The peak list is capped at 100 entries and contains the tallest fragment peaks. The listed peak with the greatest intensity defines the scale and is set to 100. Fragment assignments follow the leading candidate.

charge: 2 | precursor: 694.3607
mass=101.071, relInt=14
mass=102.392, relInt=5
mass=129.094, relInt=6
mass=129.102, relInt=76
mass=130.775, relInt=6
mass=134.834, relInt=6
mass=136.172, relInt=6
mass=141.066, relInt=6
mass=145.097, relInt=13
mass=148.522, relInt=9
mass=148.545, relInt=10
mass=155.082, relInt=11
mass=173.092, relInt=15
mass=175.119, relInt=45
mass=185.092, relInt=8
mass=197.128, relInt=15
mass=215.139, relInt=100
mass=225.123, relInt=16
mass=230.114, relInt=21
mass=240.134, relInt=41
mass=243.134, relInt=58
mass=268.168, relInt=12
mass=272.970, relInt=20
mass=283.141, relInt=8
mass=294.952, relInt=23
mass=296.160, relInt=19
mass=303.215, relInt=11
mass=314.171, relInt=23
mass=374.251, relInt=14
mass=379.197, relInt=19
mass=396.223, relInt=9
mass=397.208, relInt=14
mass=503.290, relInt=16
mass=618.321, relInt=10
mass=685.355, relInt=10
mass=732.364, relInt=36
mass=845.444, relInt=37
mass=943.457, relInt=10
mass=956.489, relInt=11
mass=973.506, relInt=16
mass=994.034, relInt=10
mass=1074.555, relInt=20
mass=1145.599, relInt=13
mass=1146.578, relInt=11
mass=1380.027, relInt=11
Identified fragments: 175.119 y1, 303.215 y2, 374.251 y3, 503.290 y4, 618.321 y5, 732.364 y6, 845.444 y7, 973.506 y8, 1074.555 y9, 1145.599 y10, 243.134 b2, 314.171 b3, 225.123 b2-H2O, 296.160 b3-H2O, 397.208 b4-H2O, 215.139 a2, 685.355 parent-H2O^2+, 145.097 int. AT-CO, 155.082 int. AT-H2O, 173.092 int. AT, 230.114 int. TQ, 101.071 Imm-Q
Match: ELATQLNDEAKR
Est. probability: 99%
Modified residues: none; Chemical formula: C57H98N18O22; Monoisotopic mass: 1386.7103 Da; Precursor mass error: -2.5 ppm; Bonds covered: 10 of 11; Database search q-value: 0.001; Protein: FACT complex subunit SPT16 (supt16h, Q9W603); Organism: Xenopus laevis

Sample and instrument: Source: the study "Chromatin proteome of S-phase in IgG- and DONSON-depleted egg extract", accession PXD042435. Organism(s): Xenopus laevis. Recorded for this sample: material: egg extract replicating chromatin; fraction: band 05. Protease used: trypsin. Which instrument? Orbitrap Fusion Lumos.